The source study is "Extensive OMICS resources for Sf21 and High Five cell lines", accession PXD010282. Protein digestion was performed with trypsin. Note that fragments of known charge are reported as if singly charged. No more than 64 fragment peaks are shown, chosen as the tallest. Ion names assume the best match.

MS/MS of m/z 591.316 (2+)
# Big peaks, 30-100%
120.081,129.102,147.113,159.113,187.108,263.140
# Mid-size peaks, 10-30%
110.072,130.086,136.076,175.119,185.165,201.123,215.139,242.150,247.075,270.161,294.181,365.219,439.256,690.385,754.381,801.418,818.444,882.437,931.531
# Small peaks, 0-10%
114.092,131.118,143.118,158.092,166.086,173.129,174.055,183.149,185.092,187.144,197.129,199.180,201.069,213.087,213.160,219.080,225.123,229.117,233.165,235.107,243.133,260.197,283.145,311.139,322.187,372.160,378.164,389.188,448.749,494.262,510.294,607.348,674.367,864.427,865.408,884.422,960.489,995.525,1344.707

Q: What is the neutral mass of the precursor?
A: Subtract 1.00728 from the m/z and multiply the result by 2: 1180.617 Da.

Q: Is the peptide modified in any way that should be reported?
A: Yes; oxidation on M5.

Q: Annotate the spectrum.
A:
ion	m/z
immonium F	120.081
y1-H2O	129.102
y1-NH3	130.086
y1	147.113
a2	159.113
int(VL-CO)	185.165
b2	187.108
int(VL)	213.160
int(IE-CO)	215.139
int(IE-H2O)	225.123
int(LQ)	242.150
int(IE)	243.133
y2	294.181
y3	365.219
int(LQM(ox))	389.188
y4	494.262
y5	607.348
y6-CH4SO	690.385
y6	754.381
y7-CH4SO	818.444
y7-H2O	864.427
y7-NH3	865.408
y7	882.437
y8-CH4SO	931.531
y8	995.525

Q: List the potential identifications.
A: SVLQM(ox)IEAFK (confidence 0.99)

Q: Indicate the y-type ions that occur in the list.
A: y1, y2, y3, y4, y5, y6, y7 and y8.

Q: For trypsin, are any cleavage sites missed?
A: None were missed.

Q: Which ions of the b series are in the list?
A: b2.